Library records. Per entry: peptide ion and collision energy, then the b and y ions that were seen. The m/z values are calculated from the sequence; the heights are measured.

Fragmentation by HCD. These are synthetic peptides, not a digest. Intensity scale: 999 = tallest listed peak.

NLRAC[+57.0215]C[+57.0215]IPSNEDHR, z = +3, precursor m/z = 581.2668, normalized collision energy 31
175.119|50 "y1"
228.134|30 "b2"
308.155|30 "b5++"
312.178|290 "y2"
335.649|10 "y5++"
379.165|10 "y6++"
384.235|20 "b3"
388.171|150 "b6++"
427.205|30 "y3"
427.691|330 "y7++"
444.713|20 "b7++"
455.272|10 "b4"
556.247|30 "y4"
615.303|130 "b5"
670.290|80 "y5"
757.322|160 "y6"
757.833|20 "y12++"
775.334|430 "b6"
854.375|999 "y7"
888.418|210 "b7"
967.459|10 "y8"

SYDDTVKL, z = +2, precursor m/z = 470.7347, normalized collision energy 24
132.102|60 "y1"
251.103|260 "b2"
260.197|120 "y2"
359.265|20 "y3"
366.130|60 "b3"
427.219|60 "y7++"
460.313|50 "y4"
481.157|20 "b4"
575.340|120 "y5"
582.204|30 "b5"
681.273|50 "b6"
690.367|999 "y6"
809.368|20 "b7"
853.430|60 "y7"

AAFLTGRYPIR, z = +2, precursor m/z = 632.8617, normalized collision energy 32
143.081|130 "b2"
175.119|999 "y1"
288.203|20 "y2"
290.150|609 "b3"
352.714|20 "y5++"
381.224|30 "y6++"
385.256|190 "y3"
403.234|90 "b4"
431.748|70 "y7++"
488.290|70 "y8++"
504.282|40 "b5"
548.319|220 "y4"
561.303|20 "b6"
561.825|200 "y9++"
597.343|70 "y10++"
717.404|160 "b7"
761.442|50 "y6"
862.489|120 "y7"
880.468|130 "b8"
975.573|60 "y8"
1090.604|490 "b10"
1122.642|20 "y9"

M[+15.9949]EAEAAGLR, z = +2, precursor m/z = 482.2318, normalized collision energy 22
175.119|60 "y1"
277.085|659 "b2"
288.203|20 "y2"
344.193|20 "y7++"
345.224|260 "y3"
348.122|390 "b3"
416.262|350 "y4"
477.165|200 "b4"
487.299|529 "y5"
548.202|80 "b5"
616.341|659 "y6"
619.239|50 "b6"
687.378|999 "y7"
789.345|20 "b8"
816.421|120 "y8"

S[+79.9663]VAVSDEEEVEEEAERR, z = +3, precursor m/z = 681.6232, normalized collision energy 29
166.114|10 "y2++"
175.119|20 "y1"
267.074|80 "b2"
331.220|30 "y2"
338.111|120 "b3"
437.180|10 "b4"
509.252|20 "y8++"
573.773|20 "y9++"
638.294|30 "y10++"
660.342|10 "y5"
702.815|120 "y11++"
760.329|130 "y12++"
789.385|20 "y6"
803.845|999 "y13++"
853.379|739 "y14++"
888.898|679 "y15++"
938.432|50 "y16++"

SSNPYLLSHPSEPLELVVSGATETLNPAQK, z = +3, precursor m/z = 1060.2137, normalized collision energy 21
147.113|111 "y1"
275.171|55 "y2"
443.261|999 "y4"
557.304|555 "y5"
670.388|222 "y6"
771.436|278 "y7"
826.402|166 "b15++"
882.944|389 "b16++"
900.479|222 "y8"
932.478|500 "b17++"
982.012|389 "b18++"
1001.526|444 "y9"
1025.528|278 "b19++"
1072.563|222 "y10"
1089.557|166 "b21++"
1090.576|166 "y21++"
1129.585|500 "y11"
1140.081|111 "b22++"
1204.603|111 "b23++"
1216.617|444 "y12"
1255.126|111 "b24++"
1311.668|111 "b25++"
1315.685|278 "y13"

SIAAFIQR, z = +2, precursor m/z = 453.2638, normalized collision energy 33
175.119|90 "y1"
201.123|230 "b2"
272.160|90 "b3"
282.169|10 "y4++"
303.178|50 "y2"
416.262|100 "y3"
563.330|230 "y4"
634.367|260 "y5"
705.404|999 "y6"

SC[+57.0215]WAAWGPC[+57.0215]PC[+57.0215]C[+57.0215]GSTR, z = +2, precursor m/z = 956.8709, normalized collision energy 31
175.119|50 "y1"
248.070|230 "b2"
420.220|40 "y4"
434.149|130 "b3"
505.186|160 "b4"
547.712|50 "y9++"
576.224|170 "b5"
580.251|20 "y5"
669.263|20 "y11++"
762.303|50 "b6"
819.324|60 "b7"
837.334|230 "y7"
1094.418|450 "y9"
1151.439|999 "y10"
1337.518|320 "y11"
1408.556|180 "y12"
1479.593|60 "y13"

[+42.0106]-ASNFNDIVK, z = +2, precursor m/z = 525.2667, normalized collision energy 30
147.113|949 "y1"
201.087|200 "b2"
246.181|450 "y2"
315.130|180 "b3"
359.265|170 "y3"
474.292|220 "y4"
588.335|490 "y5"
735.404|999 "y6"
849.446|270 "y7"
936.479|310 "y8"

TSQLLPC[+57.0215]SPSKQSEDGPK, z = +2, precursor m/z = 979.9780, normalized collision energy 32
147.113|10 "y1"
189.087|20 "b2"
244.166|40 "y2"
301.187|240 "y3"
317.146|430 "b3"
416.214|50 "y4"
430.230|549 "b4"
536.767|20 "y10++"
543.314|100 "b5"
545.257|20 "y5"
580.283|20 "y11++"
632.289|70 "y6"
660.298|30 "y12++"
708.825|470 "y13++"
760.347|60 "y7"
765.367|100 "y14++"
821.909|20 "y15++"
888.442|30 "y8"
975.474|20 "y9"
1072.527|210 "y10"
1159.559|120 "y11"
1319.590|60 "y12"
1327.667|10 "b12"
1416.642|999 "y13"
1529.726|80 "y14"
1642.811|20 "y15"
1658.769|30 "b15"

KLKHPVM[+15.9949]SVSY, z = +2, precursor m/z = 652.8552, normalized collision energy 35
182.081|689 "y1"
242.186|180 "b2"
269.113|999 "y2"
352.234|40 "b6++"
368.182|30 "y3"
370.281|230 "b3"
425.752|130 "b7++"
469.268|390 "b8++"
507.340|360 "b4"
518.802|460 "b9++"
562.318|260 "b10++"
602.249|40 "y5"
703.461|130 "b6"
798.370|90 "y7"
850.497|70 "b7"
935.429|50 "y8"
937.529|60 "b8"
1036.597|110 "b9"
1063.524|30 "y9"
1123.629|20 "b10"
1176.608|20 "y10"

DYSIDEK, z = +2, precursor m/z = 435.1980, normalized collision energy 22
147.113|20 "y1"
276.155|100 "y2"
279.098|170 "b2"
366.130|40 "b3"
377.685|30 "y6++"
391.182|80 "y3"
504.266|120 "y4"
591.298|999 "y5"
754.362|10 "y6"